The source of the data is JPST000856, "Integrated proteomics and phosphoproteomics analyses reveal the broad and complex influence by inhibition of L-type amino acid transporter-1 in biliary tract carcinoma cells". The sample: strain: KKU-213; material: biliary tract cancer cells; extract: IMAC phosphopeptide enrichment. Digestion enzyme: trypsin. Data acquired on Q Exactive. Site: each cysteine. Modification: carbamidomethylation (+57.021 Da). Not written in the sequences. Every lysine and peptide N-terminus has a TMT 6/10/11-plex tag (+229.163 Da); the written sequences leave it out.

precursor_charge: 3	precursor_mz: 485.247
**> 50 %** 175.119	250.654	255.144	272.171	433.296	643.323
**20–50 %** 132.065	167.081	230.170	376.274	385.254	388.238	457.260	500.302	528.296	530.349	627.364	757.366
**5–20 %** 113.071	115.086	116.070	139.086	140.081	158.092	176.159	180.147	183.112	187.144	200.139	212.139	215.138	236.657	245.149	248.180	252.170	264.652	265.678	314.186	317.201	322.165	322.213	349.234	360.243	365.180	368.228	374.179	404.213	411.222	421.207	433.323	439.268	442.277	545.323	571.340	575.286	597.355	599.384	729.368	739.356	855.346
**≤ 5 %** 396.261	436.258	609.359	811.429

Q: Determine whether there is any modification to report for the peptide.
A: Yes, the peptide carries phosphorylation on S3.

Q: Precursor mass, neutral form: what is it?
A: Neutral mass: 1452.719 Da; formula: (m/z − 1.00728) × 3.

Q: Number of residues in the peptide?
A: It contains 11 residues.

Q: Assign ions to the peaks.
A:
- y1 +R, 175.12
- y2 +P, 272.17
- y3 +L, 385.25
- y5 +LT, 599.38
- b1 +S, 317.20
- b2 +A, 388.24
- b6, 855.35
- y1-NH3, 158.09
- y2-NH3, 255.14
- y3-NH3, 368.23
- y7-NH3, 811.43
- b3-H3PO4, 457.26
- b4-H3PO4, 528.30
- b5-H3PO4, 643.32
- b6-H3PO4, 757.37
- a2, 360.24
- internal-LT-CO, 187.14
- internal-LT, 215.14
- cleaved tag, 230.17

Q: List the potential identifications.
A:
  SAS(+79.97)ADNLTLPR	high

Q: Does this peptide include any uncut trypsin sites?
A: None.

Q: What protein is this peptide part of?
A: Cyclin-Y (CCNY, Q8ND76), residues 324 to 334.